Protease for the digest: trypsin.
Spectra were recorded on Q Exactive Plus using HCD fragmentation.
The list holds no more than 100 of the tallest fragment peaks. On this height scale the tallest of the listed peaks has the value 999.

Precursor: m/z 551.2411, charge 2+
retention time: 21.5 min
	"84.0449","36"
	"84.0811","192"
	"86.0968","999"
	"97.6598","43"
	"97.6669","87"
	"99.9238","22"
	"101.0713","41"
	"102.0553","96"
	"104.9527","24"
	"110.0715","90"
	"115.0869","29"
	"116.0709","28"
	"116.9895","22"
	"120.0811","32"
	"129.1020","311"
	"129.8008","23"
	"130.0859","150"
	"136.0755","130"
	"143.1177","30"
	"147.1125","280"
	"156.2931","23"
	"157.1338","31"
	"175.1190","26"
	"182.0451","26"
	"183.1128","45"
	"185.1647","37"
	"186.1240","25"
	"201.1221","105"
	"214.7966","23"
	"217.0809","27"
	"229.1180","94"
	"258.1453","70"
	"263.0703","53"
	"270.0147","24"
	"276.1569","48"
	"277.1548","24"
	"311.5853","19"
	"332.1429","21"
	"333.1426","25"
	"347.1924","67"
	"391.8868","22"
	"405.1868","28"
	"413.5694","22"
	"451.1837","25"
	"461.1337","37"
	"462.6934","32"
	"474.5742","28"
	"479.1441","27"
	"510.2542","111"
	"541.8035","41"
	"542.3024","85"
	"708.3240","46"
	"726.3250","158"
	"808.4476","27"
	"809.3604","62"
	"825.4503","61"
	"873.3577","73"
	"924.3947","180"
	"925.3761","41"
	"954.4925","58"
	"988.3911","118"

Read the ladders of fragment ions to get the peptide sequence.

For the precursor at m/z 551.2411 in charge state 2+, the neutral mass is 1100.468 Da.

y series, read from the C-terminus, starting from water plus a proton (19.018):
y1 147.1125: +128.0947 = K
y2 276.1569: +129.0444 = E
y3 347.1924: +71.0355 = A
y4 510.2542: +163.0618 = Y
y6 726.3250: +216.0708 = possibly D + T, or E + S
y7 873.3577: +147.0327 = M(+15.99)
y8 988.3911: +115.0334 = D
Mass difference, last y ion to MH+: 113.08 = L/I

From these steps alone: LDM[Oxidation]{216.0708}YAEK. I and L are not distinguished.

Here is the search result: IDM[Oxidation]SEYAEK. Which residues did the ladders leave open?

Gap 216.0708 -> SE (216.075)
Total: 1100.470 Da calculated, 1100.468 Da from the precursor.

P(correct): 99%
Annotation:
* 84.0449 = imm. E-H2O
* 84.0811 = imm. K-NH3
* 86.0968 = imm. L/I
* 102.0553 = imm. E
* 129.1020 = y(1)-H2O
* 130.0859 = y(1)-NH3
* 136.0755 = imm. Y
* 147.1125 = y(1)
* 201.1221 = a(2)
* 217.0809 = internal SE
* 229.1180 = b(2)
* 258.1453 = y(2)-H2O
* 263.0703 = internal DM[Oxidation]
* 276.1569 = y(2)
* 347.1924 = y(3)
* 451.1837 = internal SEYA
* 479.1441 = internal DM[Oxidation]SE
* 510.2542 = y(4)
* 708.3240 = y(6)-H2O
* 726.3250 = y(6)
* 809.3604 = y(7)-CH4SO
* 873.3577 = y(7)
* 924.3947 = y(8)-CH4SO
* 988.3911 = y(8)